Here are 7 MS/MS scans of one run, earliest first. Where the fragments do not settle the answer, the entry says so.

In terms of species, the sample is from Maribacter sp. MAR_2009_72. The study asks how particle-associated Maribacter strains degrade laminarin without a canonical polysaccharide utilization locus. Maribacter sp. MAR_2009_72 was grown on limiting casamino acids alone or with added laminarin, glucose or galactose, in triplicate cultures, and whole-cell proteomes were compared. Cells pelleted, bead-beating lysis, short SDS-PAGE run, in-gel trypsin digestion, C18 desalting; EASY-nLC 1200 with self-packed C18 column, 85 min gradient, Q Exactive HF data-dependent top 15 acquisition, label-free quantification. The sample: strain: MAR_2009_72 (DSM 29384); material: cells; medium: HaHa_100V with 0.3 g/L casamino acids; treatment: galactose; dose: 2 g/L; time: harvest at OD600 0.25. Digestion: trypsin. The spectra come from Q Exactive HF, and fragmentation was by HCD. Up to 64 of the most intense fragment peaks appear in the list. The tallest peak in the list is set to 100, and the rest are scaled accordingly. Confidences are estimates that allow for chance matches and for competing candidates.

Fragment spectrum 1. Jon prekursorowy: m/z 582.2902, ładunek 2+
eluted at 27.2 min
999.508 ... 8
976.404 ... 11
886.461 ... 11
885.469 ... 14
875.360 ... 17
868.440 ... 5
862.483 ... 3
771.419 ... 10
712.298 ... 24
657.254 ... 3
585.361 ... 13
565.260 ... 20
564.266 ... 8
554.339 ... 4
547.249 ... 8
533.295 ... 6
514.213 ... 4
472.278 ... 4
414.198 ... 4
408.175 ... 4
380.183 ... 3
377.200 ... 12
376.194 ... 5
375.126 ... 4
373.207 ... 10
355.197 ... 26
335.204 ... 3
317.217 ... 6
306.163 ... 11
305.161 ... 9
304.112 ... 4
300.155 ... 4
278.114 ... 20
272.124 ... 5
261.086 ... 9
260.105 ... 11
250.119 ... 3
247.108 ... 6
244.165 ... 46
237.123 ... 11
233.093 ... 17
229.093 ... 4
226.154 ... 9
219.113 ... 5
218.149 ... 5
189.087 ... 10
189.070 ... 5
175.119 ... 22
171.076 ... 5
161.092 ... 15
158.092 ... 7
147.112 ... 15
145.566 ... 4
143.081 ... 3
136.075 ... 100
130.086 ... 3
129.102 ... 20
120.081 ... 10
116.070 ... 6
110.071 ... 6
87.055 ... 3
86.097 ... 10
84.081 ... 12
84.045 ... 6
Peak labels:
* 84.045 = imm(E-18)
* 84.081 = imm(K-17)
* 86.097 = imm(L/I)
* 87.055 = imm(N)
* 129.102 = y1-18
* 130.086 = y1-17
* 136.075 = imm(Y)
* 147.112 = y1
* 226.154 = y2-18
* 229.093 = NN internal
* 244.165 = y2
* 250.119 = a2
* 260.105 = b2-18
* 261.086 = b2-17
* 278.114 = b2
* 300.155 = GEL internal
* 355.197 = y3-18
* 373.207 = y3
* 375.126 = b3-17
* 414.198 = NGEL internal
* 472.278 = y4
* 585.361 = y5
* 771.419 = y7
* 868.440 = y8-17
* 885.469 = y8
* 999.508 = y9
Candidate: YNNGELVEPK as its M+1 isotope (prob. 99%)
Calculated monoisotopic mass: 1161.5666 Da
Share of listed intensity explained: 54%

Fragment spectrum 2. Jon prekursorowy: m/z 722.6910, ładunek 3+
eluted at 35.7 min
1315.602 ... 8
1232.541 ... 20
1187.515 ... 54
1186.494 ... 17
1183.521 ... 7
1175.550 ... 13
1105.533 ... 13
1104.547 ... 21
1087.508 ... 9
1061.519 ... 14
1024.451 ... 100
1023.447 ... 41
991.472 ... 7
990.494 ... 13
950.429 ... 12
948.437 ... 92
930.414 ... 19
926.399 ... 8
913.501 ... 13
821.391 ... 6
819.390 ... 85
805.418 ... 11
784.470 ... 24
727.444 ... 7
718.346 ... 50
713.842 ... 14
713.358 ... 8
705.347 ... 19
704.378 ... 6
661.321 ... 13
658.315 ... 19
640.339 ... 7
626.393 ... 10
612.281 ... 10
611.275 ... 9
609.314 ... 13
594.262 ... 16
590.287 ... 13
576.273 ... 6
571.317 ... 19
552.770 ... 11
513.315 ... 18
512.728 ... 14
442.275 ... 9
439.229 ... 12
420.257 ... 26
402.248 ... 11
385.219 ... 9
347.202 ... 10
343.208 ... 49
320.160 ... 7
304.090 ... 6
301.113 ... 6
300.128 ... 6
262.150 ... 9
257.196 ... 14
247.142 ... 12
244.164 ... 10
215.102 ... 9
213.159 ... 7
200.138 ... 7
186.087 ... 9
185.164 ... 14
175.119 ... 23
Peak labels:
* 175.119 = y1
* 300.128 = GQN internal
* 347.202 = y3
* 385.219 = b4
* 552.770 = b11^2
* 571.317 = b6
* 590.287 = y5
* 609.314 = b12^2
* 640.339 = b7-18
* 661.321 = y6
* 718.346 = y7
* 805.418 = b8
* 819.390 = y8
* 930.414 = y9-18
* 948.437 = y9
* 990.494 = b10
* 1061.519 = y10
* 1087.508 = b11-17
* 1104.547 = b11
* 1175.550 = y11
Candidate: KNAASVSFGQNIETGANEATR as its M+1 isotope (prob. 99%)
Calculated monoisotopic mass: 2164.0509 Da
Share of listed intensity explained: 39%

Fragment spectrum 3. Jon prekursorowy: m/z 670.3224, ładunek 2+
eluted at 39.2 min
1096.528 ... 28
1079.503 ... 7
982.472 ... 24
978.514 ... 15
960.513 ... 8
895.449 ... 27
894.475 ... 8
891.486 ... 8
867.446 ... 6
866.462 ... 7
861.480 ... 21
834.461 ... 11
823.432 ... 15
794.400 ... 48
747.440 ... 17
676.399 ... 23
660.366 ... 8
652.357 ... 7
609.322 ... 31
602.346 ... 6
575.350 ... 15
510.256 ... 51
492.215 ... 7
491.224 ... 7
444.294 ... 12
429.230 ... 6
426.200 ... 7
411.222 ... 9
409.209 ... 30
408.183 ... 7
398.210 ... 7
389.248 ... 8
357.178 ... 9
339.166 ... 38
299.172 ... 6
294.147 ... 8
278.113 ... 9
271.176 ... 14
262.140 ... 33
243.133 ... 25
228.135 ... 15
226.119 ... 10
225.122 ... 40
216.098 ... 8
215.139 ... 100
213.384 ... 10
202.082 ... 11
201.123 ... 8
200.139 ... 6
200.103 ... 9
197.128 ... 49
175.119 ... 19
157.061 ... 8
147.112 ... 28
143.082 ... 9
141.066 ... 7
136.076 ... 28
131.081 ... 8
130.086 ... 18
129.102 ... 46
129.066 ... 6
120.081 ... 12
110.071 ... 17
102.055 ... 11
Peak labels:
* 131.081 = a2
* 136.076 = imm(Y)
* 141.066 = b2-18
* 175.119 = y1
* 216.098 = b3
* 271.176 = y2-17
* 444.294 = y4
* 660.366 = y6
* 823.432 = y7
* 894.475 = y8
Candidate: SAGDNAYTDVGIR as its M+1 isotope (prob. 85%)
Calculated monoisotopic mass: 1337.6212 Da
Share of listed intensity explained: 11%

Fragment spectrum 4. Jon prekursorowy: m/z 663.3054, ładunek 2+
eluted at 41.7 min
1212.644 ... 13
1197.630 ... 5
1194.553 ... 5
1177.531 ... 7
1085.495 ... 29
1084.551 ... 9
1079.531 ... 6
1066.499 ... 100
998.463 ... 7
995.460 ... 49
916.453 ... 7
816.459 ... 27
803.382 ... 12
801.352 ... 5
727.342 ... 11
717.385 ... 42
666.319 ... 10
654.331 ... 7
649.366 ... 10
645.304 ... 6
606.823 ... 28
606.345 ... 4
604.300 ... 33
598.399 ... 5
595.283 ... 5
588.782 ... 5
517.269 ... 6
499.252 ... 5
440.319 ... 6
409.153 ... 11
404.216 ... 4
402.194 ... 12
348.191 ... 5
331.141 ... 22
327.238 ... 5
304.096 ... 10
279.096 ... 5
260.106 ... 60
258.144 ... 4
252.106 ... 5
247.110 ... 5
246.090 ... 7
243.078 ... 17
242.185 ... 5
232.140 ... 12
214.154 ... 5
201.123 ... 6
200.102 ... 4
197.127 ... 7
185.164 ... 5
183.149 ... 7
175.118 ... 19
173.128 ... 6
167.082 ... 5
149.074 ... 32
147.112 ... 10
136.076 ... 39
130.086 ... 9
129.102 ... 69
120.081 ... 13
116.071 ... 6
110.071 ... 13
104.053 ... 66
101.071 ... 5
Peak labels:
* 104.053 = imm(M)
* 110.071 = imm(H)
* 120.081 = imm(F)
* 136.076 = imm(Y)
* 175.118 = y1
* 232.140 = y2
* 246.090 = b2
* 402.194 = y7^2
* 409.153 = b3
* 595.283 = y5
* 666.319 = y6
* 803.382 = y7
* 1079.531 = y9
Candidate: NMYIHAFTDGR as its M+1 isotope (prob. 65%) / NMYLHAFTDGR as its M+1 isotope (prob. 10%)

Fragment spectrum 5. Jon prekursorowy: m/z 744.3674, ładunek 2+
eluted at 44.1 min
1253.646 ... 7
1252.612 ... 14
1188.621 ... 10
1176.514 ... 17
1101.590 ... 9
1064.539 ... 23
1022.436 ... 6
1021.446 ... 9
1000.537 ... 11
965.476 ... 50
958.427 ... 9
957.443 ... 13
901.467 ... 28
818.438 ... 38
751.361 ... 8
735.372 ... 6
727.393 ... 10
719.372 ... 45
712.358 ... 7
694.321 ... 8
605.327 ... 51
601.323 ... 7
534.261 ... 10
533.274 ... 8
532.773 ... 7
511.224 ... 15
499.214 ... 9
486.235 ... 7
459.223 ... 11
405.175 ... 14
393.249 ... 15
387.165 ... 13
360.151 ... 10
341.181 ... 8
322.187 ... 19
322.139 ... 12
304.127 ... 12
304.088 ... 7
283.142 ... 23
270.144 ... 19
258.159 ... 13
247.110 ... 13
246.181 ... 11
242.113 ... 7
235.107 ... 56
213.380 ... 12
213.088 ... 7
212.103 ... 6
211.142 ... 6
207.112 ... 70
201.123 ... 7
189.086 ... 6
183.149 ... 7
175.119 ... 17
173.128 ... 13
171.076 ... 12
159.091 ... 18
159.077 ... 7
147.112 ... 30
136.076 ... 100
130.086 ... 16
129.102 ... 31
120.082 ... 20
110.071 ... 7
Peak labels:
* 120.082 = imm(F)
* 129.102 = y1-18
* 130.086 = y1-17
* 136.076 = imm(Y)
* 147.112 = y1
* 159.077 = AS internal
* 171.076 = ST-18 internal
* 173.128 = TV-28 internal
* 189.086 = ST internal
* 201.123 = TV internal
* 207.112 = a2
* 212.103 = NP internal
* 213.088 = PD internal
* 235.107 = b2
* 246.181 = y2
* 247.110 = VM[+15.9949] internal
* 304.127 = b3-18
* 322.139 = b3
* 393.249 = y3
* 405.175 = b4-18
* 459.223 = PDFV internal
* 532.773 = y9^2
* 533.274 = y9^2 isotope
* 605.327 = y5
* 719.372 = y6
* 818.438 = y7
* 965.476 = y8
* 1064.539 = y9
* 1101.590 = y10-64
* 1188.621 = y11-64
* 1252.612 = y11
Candidate: YASTVM[+15.9949]VNPDFVK as its M+1 isotope (prob. 99%)
Calculated monoisotopic mass: 1485.7174 Da
Share of listed intensity explained: 66%

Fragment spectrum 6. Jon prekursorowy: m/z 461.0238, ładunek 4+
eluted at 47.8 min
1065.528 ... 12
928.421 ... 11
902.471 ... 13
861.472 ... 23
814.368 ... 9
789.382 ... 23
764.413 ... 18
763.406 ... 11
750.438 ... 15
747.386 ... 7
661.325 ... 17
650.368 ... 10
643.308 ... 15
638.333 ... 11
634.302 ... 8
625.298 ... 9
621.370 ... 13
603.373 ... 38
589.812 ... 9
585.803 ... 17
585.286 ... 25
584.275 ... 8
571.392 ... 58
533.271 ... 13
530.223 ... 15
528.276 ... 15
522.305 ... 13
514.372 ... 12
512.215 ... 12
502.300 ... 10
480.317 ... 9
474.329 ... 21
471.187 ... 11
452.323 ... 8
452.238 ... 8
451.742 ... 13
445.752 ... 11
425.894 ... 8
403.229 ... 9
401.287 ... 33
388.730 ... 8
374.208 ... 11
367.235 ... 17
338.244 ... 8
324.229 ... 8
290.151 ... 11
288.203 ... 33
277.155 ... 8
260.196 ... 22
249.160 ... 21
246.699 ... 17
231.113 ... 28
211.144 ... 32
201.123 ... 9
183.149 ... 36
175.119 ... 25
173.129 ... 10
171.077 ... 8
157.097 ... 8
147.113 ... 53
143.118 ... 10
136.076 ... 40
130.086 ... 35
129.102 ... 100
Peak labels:
* 129.102 = y1-18
* 130.086 = y1-17
* 136.076 = imm(Y)
* 147.113 = y1
* 324.229 = PLL internal
* 374.208 = PLY internal
* 425.894 = y10^3
* 451.742 = y7^2
* 452.323 = b4
* 533.271 = y8^2
* 589.812 = y9^2
* 638.333 = y10^2
* 643.308 = y5-18
* 661.325 = y5
* 789.382 = y6
* 902.471 = y7
* 1065.528 = y8
Candidate: IKPLLPLYIQDENRK as its M+1 isotope (prob. 99%)
Calculated monoisotopic mass: 1839.0618 Da
Share of listed intensity explained: 34%

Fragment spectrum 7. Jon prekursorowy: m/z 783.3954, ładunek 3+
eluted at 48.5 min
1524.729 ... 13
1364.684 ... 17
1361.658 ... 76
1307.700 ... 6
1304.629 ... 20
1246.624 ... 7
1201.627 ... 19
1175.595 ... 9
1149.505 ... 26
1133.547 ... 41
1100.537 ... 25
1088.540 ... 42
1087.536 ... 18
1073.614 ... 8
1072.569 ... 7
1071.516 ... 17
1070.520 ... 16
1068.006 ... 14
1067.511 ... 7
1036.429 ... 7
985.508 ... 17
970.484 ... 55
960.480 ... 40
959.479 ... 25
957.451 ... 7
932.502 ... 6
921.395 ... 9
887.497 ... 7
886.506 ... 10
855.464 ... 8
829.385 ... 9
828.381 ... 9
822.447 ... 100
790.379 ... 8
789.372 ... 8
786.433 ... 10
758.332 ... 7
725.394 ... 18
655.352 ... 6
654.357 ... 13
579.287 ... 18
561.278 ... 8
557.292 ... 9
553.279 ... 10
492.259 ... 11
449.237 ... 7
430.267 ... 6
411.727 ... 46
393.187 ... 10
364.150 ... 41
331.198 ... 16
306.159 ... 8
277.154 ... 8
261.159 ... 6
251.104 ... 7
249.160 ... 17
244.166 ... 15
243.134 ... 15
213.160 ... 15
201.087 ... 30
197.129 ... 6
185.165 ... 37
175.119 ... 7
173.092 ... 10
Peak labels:
* 185.165 = a2
* 213.160 = b2
* 244.166 = y2
* 249.160 = YL-28 internal
* 277.154 = YL internal
* 331.198 = y3
* 393.187 = PASH internal
* 411.727 = y8^2
* 430.267 = y4
* 492.259 = PASHV internal
* 579.287 = PASHVS internal
* 654.357 = y6
* 725.394 = y7
* 822.447 = y8
* 855.464 = b7
* 970.484 = b8
* 985.508 = y9
* 1067.511 = y18^2
* 1068.006 = y18^2 isotope
* 1100.537 = y10
* 1133.547 = b9
* 1246.624 = b10
* 1361.658 = b11
* 1524.729 = b12
Candidate: VIIDREEDYLDYPASHVSPK as its M+2 isotope (prob. 99%)
Calculated monoisotopic mass: 2345.1539 Da
Share of listed intensity explained: 52%